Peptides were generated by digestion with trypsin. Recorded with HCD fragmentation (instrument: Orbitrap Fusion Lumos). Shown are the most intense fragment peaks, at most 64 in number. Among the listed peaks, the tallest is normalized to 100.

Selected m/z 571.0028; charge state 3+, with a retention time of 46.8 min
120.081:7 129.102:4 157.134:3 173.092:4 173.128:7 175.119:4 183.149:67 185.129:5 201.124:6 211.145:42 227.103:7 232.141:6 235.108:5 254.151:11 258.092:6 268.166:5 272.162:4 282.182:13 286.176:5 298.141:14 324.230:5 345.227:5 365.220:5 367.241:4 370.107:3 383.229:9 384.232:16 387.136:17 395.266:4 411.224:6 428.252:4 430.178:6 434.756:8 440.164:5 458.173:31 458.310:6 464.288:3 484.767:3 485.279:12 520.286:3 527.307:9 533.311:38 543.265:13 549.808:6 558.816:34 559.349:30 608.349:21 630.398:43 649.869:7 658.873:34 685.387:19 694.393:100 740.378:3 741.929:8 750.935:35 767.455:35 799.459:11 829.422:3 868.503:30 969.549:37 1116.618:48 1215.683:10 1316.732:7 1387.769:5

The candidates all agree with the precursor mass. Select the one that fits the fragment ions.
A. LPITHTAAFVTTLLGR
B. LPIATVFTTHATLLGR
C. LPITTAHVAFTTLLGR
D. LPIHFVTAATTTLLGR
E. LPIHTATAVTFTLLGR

B, which is LPIATVFTTHATLLGR. The matched b and y ions number 11 for A, 25 for B, 11 for C, 12 for D and 11 for E.

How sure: 0.99
Marked peaks:
| m/z | ion |
|---|---|
| 175.119 | y1 |
| 232.141 | y2 |
| 345.227 | y3 |
| 458.310 | y4 |
| 559.349 | y5 |
| 630.398 | y6 |
| 767.455 | y7 |
| 384.232 | y7^2 |
| 868.503 | y8 |
| 434.756 | y8^2 |
| 969.549 | y9 |
| 485.279 | y9^2 |
| 1116.618 | y10 |
| 558.816 | y10^2 |
| 1215.683 | y11 |
| 608.349 | y11^2 |
| 1316.732 | y12 |
| 658.873 | y12^2 |
| 1387.769 | y13 |
| 694.393 | y13^2 |
| 750.935 | y14^2 |
| 799.459 | y15^2 |
| 533.311 | y15^3 |
| 211.145 | b2 |
| 324.230 | b3 |
| 395.266 | b4 |
| 549.808 | y10-H2O^2 |
| 649.869 | y12-H2O^2 |
| 685.387 | y13-H2O^2 |
| 741.929 | y14-H2O^2 |
| 183.149 | a2 |
| 157.134 | int IA-CO |
| 173.092 | int AT |
| 173.128 | int TV-CO |
| 185.129 | int IA |
| 201.124 | int TV |
| 254.151 | int ATV-H2O |
| 268.166 | int IAT-H2O |
| 272.162 | int ATV |
| 282.182 | int PIA |
| 286.176 | int IAT |
| 383.229 | int PIAT |
| 120.081 | Imm-F |